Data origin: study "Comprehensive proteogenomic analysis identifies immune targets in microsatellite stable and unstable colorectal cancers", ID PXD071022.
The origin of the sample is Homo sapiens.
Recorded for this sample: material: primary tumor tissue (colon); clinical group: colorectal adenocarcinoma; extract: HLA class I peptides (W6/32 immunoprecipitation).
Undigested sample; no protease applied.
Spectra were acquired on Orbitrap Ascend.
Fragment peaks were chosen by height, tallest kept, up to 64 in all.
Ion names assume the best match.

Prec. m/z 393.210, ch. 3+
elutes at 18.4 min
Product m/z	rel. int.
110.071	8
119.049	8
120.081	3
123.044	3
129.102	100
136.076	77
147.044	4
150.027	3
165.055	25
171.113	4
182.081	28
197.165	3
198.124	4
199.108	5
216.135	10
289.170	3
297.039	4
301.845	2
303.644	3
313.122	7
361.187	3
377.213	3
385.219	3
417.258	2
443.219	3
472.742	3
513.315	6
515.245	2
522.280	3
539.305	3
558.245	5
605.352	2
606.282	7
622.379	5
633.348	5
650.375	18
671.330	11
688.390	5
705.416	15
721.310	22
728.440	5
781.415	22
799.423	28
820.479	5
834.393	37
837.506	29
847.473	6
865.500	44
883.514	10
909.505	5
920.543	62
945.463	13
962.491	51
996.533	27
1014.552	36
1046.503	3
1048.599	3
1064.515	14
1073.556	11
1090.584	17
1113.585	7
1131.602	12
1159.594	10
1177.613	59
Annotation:
110.071  immonium H
136.076  immonium Y
182.081  y_1+
198.124  b_2-H2O+
199.108  b_2-NH3+
216.135  b_2+
303.644  y_4++
313.122  y_2+
385.219  int. IDR
472.742  y_7-H2O++
513.315  int. KIDR
522.280  int. IDRH
606.282  y_4+
721.310  y_5+
728.440  b_6+
834.393  y_6+
837.506  a_7+
865.500  b_7+
945.463  y_7-NH3+
962.491  y_7+
996.533  b_8+
1073.556  y_8-NH3+
1090.584  y_8+
1177.613  p+
ID: SKKIDRHMY
Match probability: 99%
Modified residues: none
Molecular formula: C51H84N16O14S
Monoisotopic mass: 1176.6074 Da
Share of listed intensity explained: 50%
Backbone bonds with an ion: 8 of 8
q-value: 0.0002
Protein match: Large ribosomal subunit protein eL19 (RPL19, P84098)
Stretches of unproven order: none